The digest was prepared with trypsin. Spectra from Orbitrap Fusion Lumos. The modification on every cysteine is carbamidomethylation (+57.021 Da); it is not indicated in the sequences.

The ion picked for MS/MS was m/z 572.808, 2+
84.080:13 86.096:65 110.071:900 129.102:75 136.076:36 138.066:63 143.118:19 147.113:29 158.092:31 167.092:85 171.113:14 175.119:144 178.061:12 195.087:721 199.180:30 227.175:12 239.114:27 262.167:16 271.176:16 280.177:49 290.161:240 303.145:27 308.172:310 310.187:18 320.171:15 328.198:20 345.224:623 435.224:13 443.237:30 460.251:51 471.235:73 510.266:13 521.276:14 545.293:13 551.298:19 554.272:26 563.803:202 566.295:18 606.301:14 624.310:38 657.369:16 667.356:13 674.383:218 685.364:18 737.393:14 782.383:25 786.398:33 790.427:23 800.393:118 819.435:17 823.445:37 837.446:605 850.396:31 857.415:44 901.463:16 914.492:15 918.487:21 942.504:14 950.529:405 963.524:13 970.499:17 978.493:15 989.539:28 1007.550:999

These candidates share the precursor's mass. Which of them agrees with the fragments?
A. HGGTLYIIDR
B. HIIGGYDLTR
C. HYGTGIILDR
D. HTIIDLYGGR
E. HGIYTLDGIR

Option E.

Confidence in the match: firm, 99%
Fragment ions:
86.096 → Imm-L/I
110.071 → Imm-H
136.076 → Imm-Y
143.118 → GI-CO internal
158.092 → y1-NH3+
167.092 → a2+
171.113 → GI internal
175.119 → y1+
195.087 → b2+
271.176 → y2-NH3+
280.177 → a3+
290.161 → b3-H2O+
308.172 → b3+
328.198 → y3-NH3+
345.224 → y3+
435.224 → GIYT internal
443.237 → a4+
460.251 → y4+
471.235 → b4+
554.272 → b5-H2O+
563.803 → parent-H2O++
657.369 → a6+
667.356 → b6-H2O+
674.383 → y6+
685.364 → b6+
782.383 → b7-H2O+
800.393 → b7+
819.435 → y7-H2O+
837.446 → y7+
857.415 → b8+
942.504 → a9+
950.529 → y8+
970.499 → b9+
989.539 → y9-H2O+
1007.550 → y9+
Probable co-eluting peptide: HTGTLNIKDVDM[+15.9949]NIK, charge 3, m/z 572.30; its peaks: y1+ 147.113, b2+ 239.114, b5+ 510.266, y4+ 521.276, b6+ 624.310, b7+ 737.393, y7+ 850.396, y8+ 978.493